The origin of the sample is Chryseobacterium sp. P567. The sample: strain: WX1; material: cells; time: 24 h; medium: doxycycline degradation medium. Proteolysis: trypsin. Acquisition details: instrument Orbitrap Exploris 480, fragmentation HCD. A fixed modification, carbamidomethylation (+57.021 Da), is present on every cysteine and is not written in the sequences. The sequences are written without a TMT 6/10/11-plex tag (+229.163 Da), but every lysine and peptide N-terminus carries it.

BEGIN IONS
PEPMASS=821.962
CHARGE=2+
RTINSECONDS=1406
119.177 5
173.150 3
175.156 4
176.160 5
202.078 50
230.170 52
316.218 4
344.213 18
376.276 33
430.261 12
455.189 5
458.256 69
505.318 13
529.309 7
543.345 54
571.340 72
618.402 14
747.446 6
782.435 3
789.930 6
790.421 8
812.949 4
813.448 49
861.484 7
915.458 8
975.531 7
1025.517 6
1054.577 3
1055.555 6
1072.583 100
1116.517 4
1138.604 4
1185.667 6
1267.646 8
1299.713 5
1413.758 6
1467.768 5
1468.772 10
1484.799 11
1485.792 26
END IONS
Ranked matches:
1) NNIPNNELEK	99%
Modifications: only the fixed ones; Theoretical neutral mass: 1641.9092 Da; Intensity explained: 78%; Cleavages seen: 9 of 9; Measured neutral mass: 1641.909 Da; Order not fixed by the main ion series: none
Fragment assignments:
1072.583	y7
571.340	b3
458.256	b2
543.345	a3
230.170	cleaved tag
813.448	p-NH3 2+
376.276	y1
344.213	b1
618.402	y3
505.318	y2
430.261	a2
1267.646	b9
861.484	y5
975.531	y6
1055.555	y7-NH3
1025.517	b7
747.446	y4
1185.667	y8
1299.713	y9
455.189	internal PNNE
812.949	p-H2O 2+
316.218	a1
1138.604	b8
1054.577	y7-H2O
782.435	b5